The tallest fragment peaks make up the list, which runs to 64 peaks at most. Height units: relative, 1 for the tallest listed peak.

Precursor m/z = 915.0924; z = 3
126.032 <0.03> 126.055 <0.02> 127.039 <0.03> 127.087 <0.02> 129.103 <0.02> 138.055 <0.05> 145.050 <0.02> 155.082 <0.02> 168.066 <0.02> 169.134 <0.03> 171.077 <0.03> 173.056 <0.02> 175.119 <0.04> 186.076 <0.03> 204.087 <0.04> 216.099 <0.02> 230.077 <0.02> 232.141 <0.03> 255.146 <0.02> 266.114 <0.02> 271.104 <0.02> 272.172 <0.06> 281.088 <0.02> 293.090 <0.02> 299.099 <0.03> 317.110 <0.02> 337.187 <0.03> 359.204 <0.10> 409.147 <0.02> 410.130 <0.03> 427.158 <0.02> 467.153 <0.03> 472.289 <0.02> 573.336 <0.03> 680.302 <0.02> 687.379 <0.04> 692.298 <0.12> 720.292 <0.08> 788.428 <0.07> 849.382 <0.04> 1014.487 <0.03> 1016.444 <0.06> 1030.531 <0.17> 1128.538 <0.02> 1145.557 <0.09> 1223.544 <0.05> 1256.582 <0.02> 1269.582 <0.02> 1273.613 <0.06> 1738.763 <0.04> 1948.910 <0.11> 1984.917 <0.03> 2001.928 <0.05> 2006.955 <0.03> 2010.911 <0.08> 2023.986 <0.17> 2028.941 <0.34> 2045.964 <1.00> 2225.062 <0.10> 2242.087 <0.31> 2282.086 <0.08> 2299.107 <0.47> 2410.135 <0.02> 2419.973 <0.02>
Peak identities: no ion series assigned
Interpretation: no peptide assigned

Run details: The origin of the sample is Exaiptasia diaphana. Sample details: material: whole anemones; extract: TiO2 phosphopeptide enrichment after high pH fractionation. Enzymatic digestion was performed using trypsin. Fragments with a clear isotope pattern were recalculated as singly charged ions.